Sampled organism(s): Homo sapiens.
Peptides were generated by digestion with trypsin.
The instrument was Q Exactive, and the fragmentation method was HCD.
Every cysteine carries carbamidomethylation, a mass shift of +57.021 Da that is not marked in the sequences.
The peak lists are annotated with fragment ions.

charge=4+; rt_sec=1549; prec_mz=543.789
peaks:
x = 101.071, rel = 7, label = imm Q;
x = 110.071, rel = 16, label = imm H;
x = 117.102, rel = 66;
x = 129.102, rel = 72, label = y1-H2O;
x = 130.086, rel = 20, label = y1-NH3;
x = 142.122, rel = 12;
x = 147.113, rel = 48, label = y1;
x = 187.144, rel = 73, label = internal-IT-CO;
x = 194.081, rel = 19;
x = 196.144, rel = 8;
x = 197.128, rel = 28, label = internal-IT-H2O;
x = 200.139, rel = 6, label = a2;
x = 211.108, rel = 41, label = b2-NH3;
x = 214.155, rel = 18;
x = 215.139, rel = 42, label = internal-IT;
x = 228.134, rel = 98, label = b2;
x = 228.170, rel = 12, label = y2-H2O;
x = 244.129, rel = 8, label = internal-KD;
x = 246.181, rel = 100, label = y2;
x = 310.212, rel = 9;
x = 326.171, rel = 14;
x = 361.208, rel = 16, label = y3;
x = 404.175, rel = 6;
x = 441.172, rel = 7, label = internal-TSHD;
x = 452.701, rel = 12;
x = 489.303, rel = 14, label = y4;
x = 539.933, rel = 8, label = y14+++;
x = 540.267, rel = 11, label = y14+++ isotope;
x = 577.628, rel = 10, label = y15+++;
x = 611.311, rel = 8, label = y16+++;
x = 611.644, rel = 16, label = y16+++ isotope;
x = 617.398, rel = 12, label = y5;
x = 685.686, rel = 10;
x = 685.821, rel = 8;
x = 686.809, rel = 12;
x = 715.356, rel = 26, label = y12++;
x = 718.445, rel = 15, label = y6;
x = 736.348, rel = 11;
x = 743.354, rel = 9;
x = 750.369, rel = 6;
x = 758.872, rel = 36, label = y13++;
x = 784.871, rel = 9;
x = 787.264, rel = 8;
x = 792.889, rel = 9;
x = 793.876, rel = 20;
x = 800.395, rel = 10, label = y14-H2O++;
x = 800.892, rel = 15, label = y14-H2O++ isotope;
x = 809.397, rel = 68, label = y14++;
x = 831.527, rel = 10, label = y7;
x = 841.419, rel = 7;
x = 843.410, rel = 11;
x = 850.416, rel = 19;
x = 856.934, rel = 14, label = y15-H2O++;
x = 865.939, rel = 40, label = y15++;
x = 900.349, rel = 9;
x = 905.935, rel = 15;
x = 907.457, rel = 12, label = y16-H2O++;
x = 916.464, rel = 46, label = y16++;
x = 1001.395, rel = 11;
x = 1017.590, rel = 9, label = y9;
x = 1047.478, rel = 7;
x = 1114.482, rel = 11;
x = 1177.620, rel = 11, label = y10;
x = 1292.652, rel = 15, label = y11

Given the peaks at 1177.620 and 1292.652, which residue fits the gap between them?
A difference of 115.032 is observed; it matches aspartate (D), residue mass 115.027.

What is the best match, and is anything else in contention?
VQITLTSHDCGELTKKDVK
Estimated confidence: 0.99
Competing matches: -

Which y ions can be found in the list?
y1, y2, y3, y4, y5, y6, y7, y9, y10, y11, y12, y13, y14, y15 and y16.

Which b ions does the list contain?
b2.